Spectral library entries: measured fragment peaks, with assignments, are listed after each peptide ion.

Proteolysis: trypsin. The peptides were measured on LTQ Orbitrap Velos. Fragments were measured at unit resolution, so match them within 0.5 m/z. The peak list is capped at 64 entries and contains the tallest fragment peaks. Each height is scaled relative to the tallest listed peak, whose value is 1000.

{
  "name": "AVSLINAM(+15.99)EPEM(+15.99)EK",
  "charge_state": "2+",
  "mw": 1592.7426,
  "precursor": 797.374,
  "mzs": [353.2, 367.1, 371.2, 423.3, 456.3, 466.3, 484.4, 485.4, 508.4, 580.3, 581.4, 598.4, 612.4, 631.5, 649.3, 650.3, 651.4, 652.4, 669.2, 681.1, 682.2, 703.6, 712.5, 730.2, 733.5, 734.4, 752.5, 753.4, 754.4, 757.0, 760.5, 761.5, 762.3, 763.3, 765.6, 766.8, 768.6, 771.5, 775.6, 778.4, 779.5, 780.5, 781.4, 788.2, 789.0, 816.5, 925.4, 926.3, 927.4, 928.6, 929.5, 945.5, 946.4, 996.4, 997.4, 1093.4, 1094.4, 1110.4, 1111.4, 1112.4, 1223.5, 1224.5, 1225.5, 1447.7],
  "intensities": [154, 84, 158, 78, 84, 91, 314, 99, 80, 96, 104, 122, 76, 77, 1000, 334, 235, 167, 329, 90, 85, 95, 256, 90, 76, 87, 83, 88, 79, 143, 79, 105, 159, 80, 243, 183, 88, 102, 152, 510, 593, 584, 176, 253, 177, 129, 443, 199, 162, 120, 92, 392, 203, 345, 173, 80, 81, 982, 511, 254, 222, 176, 81, 78],
  "ann": ["b4-H2O", "", "b4", "y3", "a5", "b5-H2O", "b5", "b5 M+1", "", "b6-H2O", "b6-NH3", "b6", "y10++", "y5-H2O", "y5", "y5 M+1", "", "", "y11++ or b7", "", "", "", "y12++", "", "", "", "", "", "", "", "y6-H2O", "", "", "", "", "", "", "", "", "y6", "", "", "", "", "", "b8", "y7", "y7 M+1", "", "", "", "b9", "b9 M+1", "y8", "y8 M+1", "y9-NH3", "", "y9", "y9 M+1", "", "y10", "y10 M+1", "", "b13"]
}
Estimated confidence: confident

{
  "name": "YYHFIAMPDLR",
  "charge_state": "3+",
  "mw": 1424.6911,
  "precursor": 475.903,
  "mzs": [175.1, 201.1, 229.1, 250.7, 257.2, 274.2, 275.2, 288.2, 348.8, 361.6, 362.3, 384.4, 398.3, 403.3, 417.5, 425.8, 427.0, 431.3, 432.4, 433.5, 439.6, 440.3, 441.3, 446.3, 448.4, 449.8, 451.0, 453.1, 453.9, 456.4, 457.4, 458.3, 459.4, 462.6, 463.9, 464.9, 466.0, 466.9, 500.3, 501.3, 569.7, 570.4, 572.4, 579.4, 580.7, 581.5, 588.6, 589.4, 593.4, 603.6, 609.3, 611.4, 631.3, 643.3, 702.4, 722.4, 723.4, 724.4, 748.5, 763.4, 795.4, 796.4, 926.4, 927.4],
  "intensities": [113, 129, 114, 324, 62, 1000, 235, 199, 68, 87, 86, 80, 74, 71, 87, 289, 57, 98, 145, 63, 109, 86, 66, 70, 64, 453, 66, 76, 64, 91, 280, 253, 86, 105, 540, 81, 312, 353, 959, 212, 57, 55, 74, 81, 88, 60, 95, 85, 66, 60, 118, 58, 66, 59, 51, 195, 67, 60, 58, 77, 156, 72, 168, 77],
  "ann": ["y1", "", "", "y4++", "", "", "", "y2", "", "", "", "", "b6++", "y3", "", "", "", "", "", "", "", "", "", "", "", "", "", "", "", "", "", "", "", "", "b7++", "", "", "", "y4", "y4 M+1", "b9++", "", "", "", "", "", "", "", "", "", "", "", "y5", "", "y6", "", "", "", "", "", "b6", "b6 M+1", "b7", "b7 M+1"]
}
Estimated confidence: confident